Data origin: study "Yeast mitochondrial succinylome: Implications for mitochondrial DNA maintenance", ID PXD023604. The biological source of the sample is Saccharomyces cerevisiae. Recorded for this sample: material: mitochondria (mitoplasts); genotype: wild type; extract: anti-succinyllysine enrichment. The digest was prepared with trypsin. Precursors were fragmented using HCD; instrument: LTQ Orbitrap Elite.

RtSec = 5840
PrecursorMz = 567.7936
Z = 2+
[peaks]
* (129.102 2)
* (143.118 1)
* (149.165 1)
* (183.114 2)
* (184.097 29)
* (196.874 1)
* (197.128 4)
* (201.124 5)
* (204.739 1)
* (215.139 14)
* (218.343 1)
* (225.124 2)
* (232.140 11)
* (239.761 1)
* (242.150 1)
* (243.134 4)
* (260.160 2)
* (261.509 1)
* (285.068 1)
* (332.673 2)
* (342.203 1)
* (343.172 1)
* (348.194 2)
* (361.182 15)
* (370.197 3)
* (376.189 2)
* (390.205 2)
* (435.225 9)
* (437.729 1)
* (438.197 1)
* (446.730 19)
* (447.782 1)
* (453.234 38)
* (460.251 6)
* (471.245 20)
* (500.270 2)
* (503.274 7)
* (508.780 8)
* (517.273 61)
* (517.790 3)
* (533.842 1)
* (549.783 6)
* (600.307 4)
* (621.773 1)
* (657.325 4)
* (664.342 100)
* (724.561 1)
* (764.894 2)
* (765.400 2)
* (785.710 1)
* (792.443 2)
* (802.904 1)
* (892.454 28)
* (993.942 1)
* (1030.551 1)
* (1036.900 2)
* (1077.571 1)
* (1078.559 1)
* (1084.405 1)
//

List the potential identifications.
- ELK[Succinyl]FGVEGR (99%)

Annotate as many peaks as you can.
mz,ion
215.139,a2
225.124,b2-H2O
232.140,y2
243.134,b2
332.673,y6^2
342.203,internal LK[Succinyl]
343.172,y3-H2O
348.194,internal K[Succinyl]F-CO
361.182,y3
376.189,internal K[Succinyl]F
437.729,y7-H2O^2
446.730,y7^2
453.234,b3-H2O
460.251,y4
471.245,b3
503.274,y8^2
517.273,y5
600.307,b4-H2O
657.325,b5-H2O
664.342,y6
892.454,y7

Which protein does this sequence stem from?
Heat shock protein 60, mitochondrial (HSP60, P19882), residues 26 to 34.

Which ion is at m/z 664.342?
You are looking at y6 at m/z 664.342, which corresponds to the last 6 residues (FGVEGR), charge 1+.